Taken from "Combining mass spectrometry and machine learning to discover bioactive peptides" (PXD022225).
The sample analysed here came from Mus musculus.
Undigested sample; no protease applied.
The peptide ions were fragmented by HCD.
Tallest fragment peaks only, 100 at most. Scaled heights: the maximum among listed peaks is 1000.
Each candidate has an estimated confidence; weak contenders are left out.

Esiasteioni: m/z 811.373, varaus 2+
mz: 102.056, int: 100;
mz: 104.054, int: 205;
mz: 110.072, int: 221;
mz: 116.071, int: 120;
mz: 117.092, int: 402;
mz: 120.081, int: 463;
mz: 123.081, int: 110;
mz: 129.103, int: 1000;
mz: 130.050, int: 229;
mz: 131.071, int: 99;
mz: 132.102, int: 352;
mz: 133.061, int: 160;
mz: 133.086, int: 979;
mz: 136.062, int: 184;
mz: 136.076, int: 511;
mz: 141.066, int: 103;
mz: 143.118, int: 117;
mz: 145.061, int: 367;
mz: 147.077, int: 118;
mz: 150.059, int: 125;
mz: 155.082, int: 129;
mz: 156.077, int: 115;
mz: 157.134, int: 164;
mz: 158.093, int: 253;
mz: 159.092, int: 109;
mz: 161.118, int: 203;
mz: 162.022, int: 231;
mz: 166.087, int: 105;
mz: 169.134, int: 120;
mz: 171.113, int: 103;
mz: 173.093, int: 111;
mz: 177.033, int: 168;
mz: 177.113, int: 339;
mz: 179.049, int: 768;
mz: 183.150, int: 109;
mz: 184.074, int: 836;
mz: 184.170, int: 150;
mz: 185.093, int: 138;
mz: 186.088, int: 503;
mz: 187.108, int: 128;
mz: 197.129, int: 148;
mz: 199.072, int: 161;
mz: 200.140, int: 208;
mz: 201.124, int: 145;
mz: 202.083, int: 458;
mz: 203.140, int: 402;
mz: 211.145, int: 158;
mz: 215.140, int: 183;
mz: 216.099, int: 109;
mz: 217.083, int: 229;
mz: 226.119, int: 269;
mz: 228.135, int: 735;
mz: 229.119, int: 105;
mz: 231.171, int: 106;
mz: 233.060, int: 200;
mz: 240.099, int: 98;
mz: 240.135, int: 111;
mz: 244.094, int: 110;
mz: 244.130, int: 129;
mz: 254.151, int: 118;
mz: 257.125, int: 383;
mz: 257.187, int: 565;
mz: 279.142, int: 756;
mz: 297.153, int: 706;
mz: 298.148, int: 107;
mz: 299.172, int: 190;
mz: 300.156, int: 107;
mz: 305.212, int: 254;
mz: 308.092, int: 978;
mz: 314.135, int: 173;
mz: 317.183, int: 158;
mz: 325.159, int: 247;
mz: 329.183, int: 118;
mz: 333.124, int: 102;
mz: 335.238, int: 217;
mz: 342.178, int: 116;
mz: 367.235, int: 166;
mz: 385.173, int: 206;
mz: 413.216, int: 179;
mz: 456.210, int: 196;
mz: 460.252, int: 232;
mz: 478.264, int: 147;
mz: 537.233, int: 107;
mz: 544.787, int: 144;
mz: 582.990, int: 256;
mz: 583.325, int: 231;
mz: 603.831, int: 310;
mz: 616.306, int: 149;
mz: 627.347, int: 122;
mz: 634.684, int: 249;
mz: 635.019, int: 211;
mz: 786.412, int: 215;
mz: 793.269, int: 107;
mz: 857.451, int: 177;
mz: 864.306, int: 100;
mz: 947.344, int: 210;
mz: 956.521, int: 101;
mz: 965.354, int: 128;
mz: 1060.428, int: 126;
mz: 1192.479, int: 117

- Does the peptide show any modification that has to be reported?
  No reportable modification.

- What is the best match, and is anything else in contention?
  SGGMSEEDATLNLNAI
Reliability: 99%

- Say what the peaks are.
  184.074 -> b3-H2O, 202.083 -> b3, 203.140 -> y2, 145.061 -> b2, 132.102 -> y1, 947.344 -> b10-H2O, 104.054 -> Imm-M, 299.172 -> y3-H2O, 317.183 -> y3, 965.354 -> b10, 1060.428 -> b11-H2O, 1192.479 -> b12, 793.269 -> b8, 300.156 -> y3-NH3, 333.124 -> b4, 102.056 -> Imm-E, 864.306 -> b9

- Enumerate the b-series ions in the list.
  b2, b3, b4, b8, b9, b10 and b12.

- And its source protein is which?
  Fructose-bisphosphate aldolase B (Aldob, Q91Y97), residues 272 to 287.